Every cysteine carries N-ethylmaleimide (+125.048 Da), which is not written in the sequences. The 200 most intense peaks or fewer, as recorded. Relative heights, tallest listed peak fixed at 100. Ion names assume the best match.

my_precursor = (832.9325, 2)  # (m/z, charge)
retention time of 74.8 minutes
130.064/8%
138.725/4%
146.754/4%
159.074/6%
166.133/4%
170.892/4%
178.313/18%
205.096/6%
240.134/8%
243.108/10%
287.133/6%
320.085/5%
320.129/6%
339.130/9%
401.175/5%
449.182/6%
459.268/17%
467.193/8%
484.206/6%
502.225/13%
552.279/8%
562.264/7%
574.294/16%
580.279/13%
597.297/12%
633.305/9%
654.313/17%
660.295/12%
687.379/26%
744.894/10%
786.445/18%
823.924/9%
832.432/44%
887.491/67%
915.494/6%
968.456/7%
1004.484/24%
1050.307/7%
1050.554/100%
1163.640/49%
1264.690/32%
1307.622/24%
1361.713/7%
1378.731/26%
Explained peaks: 159.07 [b2]; 243.11 [internal-QN]; 287.13 [b3]; 401.18 [b4]; 459.27 [y4]; 502.23 [b5]; 574.29 [y5]; 597.30 [b6-H2O]; 687.38 [y6]; 744.89 [y13-H2O++]; 786.45 [y7]; 823.92 [p-H2O++]; 887.49 [y8]; 1050.55 [y9]; 1163.64 [y10]; 1264.69 [y11]; 1361.71 [y12-NH3]; 1378.73 [y12]
Top hit: SAQNTLYTVLDNGLR (99%)
Matched intensity: 61%; Backbone bonds with an ion: 10 of 14; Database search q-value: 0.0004; Neutral mass: 1663.850 Da

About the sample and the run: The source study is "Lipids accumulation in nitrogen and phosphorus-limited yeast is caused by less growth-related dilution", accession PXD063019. Species in the dataset: Yarrowia lipolytica and Rhodotorula toruloides. The study tests whether lipid accumulation in nitrogen- or phosphorus-limited oleaginous yeasts comes from higher lipid biosynthetic flux or from less dilution by growth, using 13C-glucose tracing and quantitative proteomics in Rhodotorula toruloides and Yarrowia lipolytica. These runs are label-free, absolute-quantification proteomics of R. toruloides lysate spiked with the UPS2 standard and fractionated by reverse-phase HPLC. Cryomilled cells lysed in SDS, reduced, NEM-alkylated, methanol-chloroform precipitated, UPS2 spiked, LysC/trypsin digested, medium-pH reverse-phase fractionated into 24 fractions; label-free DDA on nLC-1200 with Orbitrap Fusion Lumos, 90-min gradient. The sample: strain: IFO0880; material: cells; method: label-free data-dependent acquisition, Orbitrap Fusion Lumos. Digestion of the proteins employed trypsin. Peptides were fragmented with HCD.